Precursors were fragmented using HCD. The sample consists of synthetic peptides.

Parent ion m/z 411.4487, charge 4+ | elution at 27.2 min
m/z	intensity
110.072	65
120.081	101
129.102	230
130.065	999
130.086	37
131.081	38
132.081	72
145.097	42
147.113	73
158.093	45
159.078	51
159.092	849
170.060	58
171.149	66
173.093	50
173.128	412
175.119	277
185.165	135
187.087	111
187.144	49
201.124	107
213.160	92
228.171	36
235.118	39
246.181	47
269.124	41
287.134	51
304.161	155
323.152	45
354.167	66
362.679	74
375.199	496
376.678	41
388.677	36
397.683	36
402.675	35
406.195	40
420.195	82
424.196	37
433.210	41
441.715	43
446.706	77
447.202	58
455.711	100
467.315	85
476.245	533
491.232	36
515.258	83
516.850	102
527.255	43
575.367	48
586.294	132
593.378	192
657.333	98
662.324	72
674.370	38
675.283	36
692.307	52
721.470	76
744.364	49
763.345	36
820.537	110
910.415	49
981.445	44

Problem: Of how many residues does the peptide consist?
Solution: 14 residues long.

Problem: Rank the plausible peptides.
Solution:
1. KAHDNWSAAWTAER (confident, 99%)

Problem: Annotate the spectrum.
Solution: 110.07 (imm. H); 131.08 (SA-CO internal); 145.10 (TA-CO internal); 158.09 (y1-NH3); 159.08 (SA internal); 159.09 (imm. W); 173.09 (TA internal); 175.12 (y1); 287.13 (y2-NH3); 304.16 (y2); 323.15 (y5-NH3²⁺); 375.20 (y3); 376.68 (b6²⁺); 420.20 (b7²⁺); 446.71 (b8-H2O²⁺); 455.71 (b8²⁺); 476.25 (y4); 491.23 (b9²⁺); 662.32 (y5); 910.42 (b8); 981.45 (b9)

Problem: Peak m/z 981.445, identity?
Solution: For m/z 981.445, the assignment is b9: the first 9 residues (KAHDNWSAA), charge 1+.